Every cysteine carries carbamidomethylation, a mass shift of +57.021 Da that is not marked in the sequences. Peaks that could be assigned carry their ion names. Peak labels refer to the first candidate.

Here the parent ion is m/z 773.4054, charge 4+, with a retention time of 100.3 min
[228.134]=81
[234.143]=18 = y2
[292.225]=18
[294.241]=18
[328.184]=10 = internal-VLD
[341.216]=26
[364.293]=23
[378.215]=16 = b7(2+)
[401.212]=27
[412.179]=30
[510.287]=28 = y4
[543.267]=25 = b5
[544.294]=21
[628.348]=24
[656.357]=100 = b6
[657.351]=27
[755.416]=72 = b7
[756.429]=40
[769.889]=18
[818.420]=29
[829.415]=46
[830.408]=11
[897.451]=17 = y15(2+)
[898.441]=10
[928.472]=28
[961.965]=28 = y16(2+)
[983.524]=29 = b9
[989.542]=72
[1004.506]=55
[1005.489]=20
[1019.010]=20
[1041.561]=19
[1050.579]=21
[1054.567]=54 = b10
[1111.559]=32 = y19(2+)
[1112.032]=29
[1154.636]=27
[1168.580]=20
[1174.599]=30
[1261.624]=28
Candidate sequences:
- RTPMGIVLDALEQQEEGINRLTDYISK at M+1 (probable)
Modified residues: none
Matched intensity: 34%
Bonds covered: 10 of 26
Protein's organism: Homo sapiens
Observed mass: 3089.592 Da (M+1 peak)
Stretches of unproven order: R1-G5, Q13-D23, Y24-I25, S26-K27

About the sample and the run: Sample origin: Homo sapiens. Experimental condition: strain: U2OS; treatment: hydroxyurea; time: 24 h; extract: His10-SUMO-2 conjugate purification (denaturing). The proteins had been digested by trypsin. Fragmentation was done with HCD.